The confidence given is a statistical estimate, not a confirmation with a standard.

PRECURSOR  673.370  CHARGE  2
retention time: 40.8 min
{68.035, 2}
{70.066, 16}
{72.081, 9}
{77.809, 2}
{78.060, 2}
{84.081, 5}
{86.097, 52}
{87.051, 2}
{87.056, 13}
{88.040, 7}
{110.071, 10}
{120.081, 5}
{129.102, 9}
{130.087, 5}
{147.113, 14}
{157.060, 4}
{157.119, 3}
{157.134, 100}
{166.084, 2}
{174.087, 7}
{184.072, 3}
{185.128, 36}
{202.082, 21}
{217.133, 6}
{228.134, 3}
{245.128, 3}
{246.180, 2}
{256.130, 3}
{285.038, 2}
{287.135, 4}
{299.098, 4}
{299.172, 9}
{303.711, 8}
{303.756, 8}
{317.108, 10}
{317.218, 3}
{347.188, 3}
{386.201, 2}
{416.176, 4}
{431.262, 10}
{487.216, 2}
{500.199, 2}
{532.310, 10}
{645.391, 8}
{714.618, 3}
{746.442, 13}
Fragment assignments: {"147.113": "y1 +K", "246.180": "y2 +V", "317.218": "y3 +A", "431.262": "y4 +N", "532.310": "y5 +T", "645.391": "y6 +L", "746.442": "y7 +T", "185.128": "b2 +AI", "299.172": "b3 +N", "386.201": "b4 +S", "129.102": "y1-H2O", "130.087": "y1-NH3", "157.134": "a2", "174.087": "internal NS-CO", "184.072": "internal NS-H2O", "202.082": "internal NS", "228.134": "internal IN", "287.135": "internal TNA", "299.098": "internal NSD-H2O", "317.108": "internal NSD", "416.176": "internal NSDV", "72.081": "imm. V", "84.081": "imm. K-NH3", "86.097": "imm. L/I", "87.056": "imm. N", "88.040": "imm. D"}
Leading candidate: AINSDVTLTNAVK
P(correct): 99%
PTMs: none | Theoretical neutral mass: 1344.7249 Da | Cleavages seen: 10 of 12 | Protein match: Cell surface protein (FTRO_0010670, A0A3F3GY07) | Protein positions: 607-619 | Protein's organism: Fructobacillus tropaeoli | Observed mass: 1344.725 Da

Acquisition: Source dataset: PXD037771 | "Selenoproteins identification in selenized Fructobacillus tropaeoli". The sample was taken from Fructobacillus tropaeoli. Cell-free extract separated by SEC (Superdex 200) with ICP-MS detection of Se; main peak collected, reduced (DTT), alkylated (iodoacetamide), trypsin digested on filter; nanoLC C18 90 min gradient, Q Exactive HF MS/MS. The sample: strain: CRL 2034; material: cell-free extract; medium: MRSf; time: 24 h growth; extract: size-exclusion chromatography selenium peak fraction, trypsin digest. Protein digestion was performed with trypsin. Data were collected with HCD fragmentation on Q Exactive HF.